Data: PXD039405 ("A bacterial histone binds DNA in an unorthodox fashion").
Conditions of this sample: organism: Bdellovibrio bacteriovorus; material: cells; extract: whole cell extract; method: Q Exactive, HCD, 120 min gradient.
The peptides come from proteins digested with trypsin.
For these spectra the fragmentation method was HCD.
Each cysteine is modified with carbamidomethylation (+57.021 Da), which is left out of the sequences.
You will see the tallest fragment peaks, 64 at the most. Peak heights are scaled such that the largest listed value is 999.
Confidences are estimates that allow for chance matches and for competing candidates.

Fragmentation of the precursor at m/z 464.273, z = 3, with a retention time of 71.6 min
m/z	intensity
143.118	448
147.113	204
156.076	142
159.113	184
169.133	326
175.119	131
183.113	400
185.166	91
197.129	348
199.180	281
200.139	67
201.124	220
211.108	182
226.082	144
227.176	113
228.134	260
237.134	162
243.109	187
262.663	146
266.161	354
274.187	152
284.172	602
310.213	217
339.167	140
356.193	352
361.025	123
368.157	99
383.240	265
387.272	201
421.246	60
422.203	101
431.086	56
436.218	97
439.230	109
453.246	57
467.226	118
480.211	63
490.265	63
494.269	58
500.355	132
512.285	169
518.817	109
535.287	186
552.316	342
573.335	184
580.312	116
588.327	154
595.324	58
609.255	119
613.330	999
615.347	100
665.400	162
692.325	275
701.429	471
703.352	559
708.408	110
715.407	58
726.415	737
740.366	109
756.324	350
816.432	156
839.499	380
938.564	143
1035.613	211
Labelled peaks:
613.330  y5
726.415  y6
284.172  y2
839.499  y7
266.161  y2-H2O
356.193  b3
197.129  internal PV
552.316  b5
169.133  internal PV-CO
199.180  internal II-CO
383.240  y3
228.134  b2
310.213  internal PVI
1035.613  y9
147.113  y1
243.109  internal NQ
535.287  b5-NH3
573.335  y10-H2O^2
211.108  b2-NH3
512.285  y4
237.134  internal VH
665.400  b6
938.564  y8
339.167  b3-NH3
467.226  internal TEVH
227.176  internal II
708.408  y6-H2O
439.230  internal NQPV
436.218  b4-NH3
200.139  a2
595.324  y5-H2O
494.269  y4-H2O
453.246  b4
Match: LNQPVIITEVHK
Certainty: 0.99
Runners-up: none
Mods: none | Molecular formula: C63H107N17O18 | Monoisotopic mass: 1389.7980 Da | Share of listed intensity explained: 60% | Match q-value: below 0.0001 | From protein: Uncharacterized protein (B9G79_06790, A0A1Z3N781) | Protein positions: 165-176 | Protein's organism: Bdellovibrio bacteriovorus | Neutral mass: 1389.797 Da | Residues the ladder does not order: L1-N2